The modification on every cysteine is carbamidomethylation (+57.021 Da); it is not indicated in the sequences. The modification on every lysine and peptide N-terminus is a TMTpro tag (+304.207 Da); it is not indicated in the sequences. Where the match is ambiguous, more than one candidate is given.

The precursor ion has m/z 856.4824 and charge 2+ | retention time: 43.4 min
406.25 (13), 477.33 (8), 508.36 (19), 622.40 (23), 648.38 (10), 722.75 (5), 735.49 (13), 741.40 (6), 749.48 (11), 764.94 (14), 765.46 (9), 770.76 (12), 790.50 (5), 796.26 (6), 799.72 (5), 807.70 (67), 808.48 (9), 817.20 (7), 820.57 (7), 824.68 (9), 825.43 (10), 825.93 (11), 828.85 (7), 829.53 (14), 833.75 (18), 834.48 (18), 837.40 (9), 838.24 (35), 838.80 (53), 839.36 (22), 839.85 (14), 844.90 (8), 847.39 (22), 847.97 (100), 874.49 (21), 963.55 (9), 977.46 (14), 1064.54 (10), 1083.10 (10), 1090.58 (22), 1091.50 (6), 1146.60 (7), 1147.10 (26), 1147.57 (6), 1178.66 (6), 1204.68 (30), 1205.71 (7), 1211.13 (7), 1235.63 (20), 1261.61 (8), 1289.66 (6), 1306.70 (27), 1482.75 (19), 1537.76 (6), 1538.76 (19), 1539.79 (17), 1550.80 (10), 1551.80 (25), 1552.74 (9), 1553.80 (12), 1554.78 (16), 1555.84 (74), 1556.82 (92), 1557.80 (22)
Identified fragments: y2 at 508.36; y3 at 622.40; y4 at 735.49; y6 at 963.55; y7 at 1064.54; y8 at 1178.66; y9 at 1235.63; y10 at 1306.70; b1 at 406.25; b2 at 477.33; b4 at 648.38; b5 at 749.48; b7 at 977.46; b8 at 1090.58; b9 at 1204.68; b10 at 1261.61; y10-NH3 at 1289.66; precursor-H2O(2+) at 847.39; b8 iso1 at 1091.50; b9 iso1 at 1205.71
Interpretation: TAGNTNNLNGK (99%)
Elemental formula: C59[13C]14H124N18[15N]4O24
Theoretical neutral mass: 1710.9510 Da
Error: -0.4 ppm
Bond coverage: 9 of 10
Precursor neutral mass: 1710.950 Da
Order not shown by the fragments: none

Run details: Organism: Streptomyces formicae. Sample conditions: material: whole-cell biomass; medium: SFM agar; time: 5 days growth. Protease for the digest: trypsin. Spectra were recorded on Orbitrap Eclipse using CID fragmentation. Expect fragment mass errors of up to 0.5 m/z.